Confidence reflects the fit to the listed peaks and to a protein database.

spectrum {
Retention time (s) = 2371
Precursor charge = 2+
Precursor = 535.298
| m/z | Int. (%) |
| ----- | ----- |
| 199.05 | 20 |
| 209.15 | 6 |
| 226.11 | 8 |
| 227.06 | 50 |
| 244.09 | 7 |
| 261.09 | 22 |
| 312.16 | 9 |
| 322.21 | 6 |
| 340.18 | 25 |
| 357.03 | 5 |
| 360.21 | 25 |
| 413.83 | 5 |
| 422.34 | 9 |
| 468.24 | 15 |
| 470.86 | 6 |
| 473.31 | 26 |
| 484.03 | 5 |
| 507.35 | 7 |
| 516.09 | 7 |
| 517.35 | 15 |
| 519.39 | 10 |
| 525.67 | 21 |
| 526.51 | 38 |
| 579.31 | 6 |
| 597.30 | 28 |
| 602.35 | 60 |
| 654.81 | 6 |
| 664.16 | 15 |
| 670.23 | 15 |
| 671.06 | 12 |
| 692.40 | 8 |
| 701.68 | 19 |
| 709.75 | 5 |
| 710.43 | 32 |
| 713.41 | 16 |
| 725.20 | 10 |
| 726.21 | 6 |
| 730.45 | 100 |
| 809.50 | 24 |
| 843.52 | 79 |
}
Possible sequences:
  (+26)-EALQELVNK (confidence 80%)
Fragment assignments:
199.05	a2
209.15	b2-H2O
227.06	b2
244.09	y2-NH3
261.09	y2
312.16	a3
322.21	b3-H2O
340.18	b3
360.21	y3
422.34	y7++
468.24	b4
473.31	y4
526.51	prec-H2O++
579.31	b5-H2O
597.30	b5
602.35	y5
692.40	b6-H2O
710.43	b6
713.41	y6-NH3
730.45	y6
809.50	b7
843.52	y7

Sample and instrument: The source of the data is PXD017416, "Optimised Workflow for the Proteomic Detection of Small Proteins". Derived from Bacillus subtilis subsp. subtilis str. 168. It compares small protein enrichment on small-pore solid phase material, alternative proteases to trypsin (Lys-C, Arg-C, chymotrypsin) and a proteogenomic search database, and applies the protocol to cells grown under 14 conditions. Recorded for this sample: strain: 168 trp+; material: cells (intracellular proteins); extract: Lys-C digest; method: LTQ Orbitrap Elite, CID. Proteins were subjected to digestion with trypsin. Spectra were acquired by CID fragmentation. Expect fragment mass errors of up to 0.5 m/z.